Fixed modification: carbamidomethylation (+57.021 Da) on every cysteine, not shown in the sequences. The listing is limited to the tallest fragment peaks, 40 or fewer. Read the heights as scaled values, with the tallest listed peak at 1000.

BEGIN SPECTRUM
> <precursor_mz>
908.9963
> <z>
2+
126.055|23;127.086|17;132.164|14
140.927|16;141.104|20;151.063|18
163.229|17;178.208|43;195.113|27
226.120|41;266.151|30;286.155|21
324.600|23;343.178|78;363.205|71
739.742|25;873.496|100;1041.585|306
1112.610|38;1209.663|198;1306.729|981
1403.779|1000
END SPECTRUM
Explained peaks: 1403.779 (y15); 1306.729 (y14); 1041.585 (y11); 873.496 (y9); 343.178 (b3); 363.205 (internal APPP); 226.120 (internal GAP); 266.151 (internal APP); 195.113 (internal PP); 286.155 (b2)
Leading candidate: VWGAPPPAPAPAPAPAPPR [highly likely]
Modifications: none
Precursor mass error: -0.2 ppm
Explained intensity: 85%
Measured neutral mass: 1815.978 Da
Residues the ladder does not order: V1-W2, P6-A8, P9-A10, P11-R19

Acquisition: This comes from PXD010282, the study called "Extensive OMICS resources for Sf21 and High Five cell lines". Organisms in this study: Spodoptera frugiperda and Trichoplusia ni. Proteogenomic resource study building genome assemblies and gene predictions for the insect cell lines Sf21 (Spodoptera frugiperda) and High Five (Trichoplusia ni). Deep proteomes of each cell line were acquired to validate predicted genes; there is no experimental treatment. Peptides were generated by digestion with trypsin. Fragment peaks have been charge-reduced to 1+ wherever their charge could be determined.